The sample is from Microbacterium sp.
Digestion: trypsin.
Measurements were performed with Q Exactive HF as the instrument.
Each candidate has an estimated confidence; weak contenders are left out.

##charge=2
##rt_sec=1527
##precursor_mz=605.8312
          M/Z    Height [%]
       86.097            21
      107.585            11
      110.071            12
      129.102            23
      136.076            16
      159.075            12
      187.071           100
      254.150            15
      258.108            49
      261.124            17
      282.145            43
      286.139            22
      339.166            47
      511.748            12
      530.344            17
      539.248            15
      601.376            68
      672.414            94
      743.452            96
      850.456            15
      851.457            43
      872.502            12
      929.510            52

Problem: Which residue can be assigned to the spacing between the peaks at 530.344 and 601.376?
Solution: The step is 71.032; alanine (A) has residue mass 71.037 and matches it.

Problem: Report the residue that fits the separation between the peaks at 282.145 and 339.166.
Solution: Gap 57.021: glycine (G), residue mass 57.021.

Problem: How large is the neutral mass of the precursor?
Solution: (m/z − 1.00728) × 2 = 1209.648 Da.

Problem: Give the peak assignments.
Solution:
187.071	internal GE
743.452	y7
672.414	y6
601.376	y5
929.510	y9
258.108	internal GEA
339.166	b4
282.145	b3
129.102	y1-H2O
286.139	internal VGE
86.097	immonium L/I
530.344	y4
254.150	a3
539.248	b6
872.502	y8
159.075	internal GE-CO

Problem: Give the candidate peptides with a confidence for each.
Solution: (pyro)-QAVGEAAANIRK (very strong, 99%)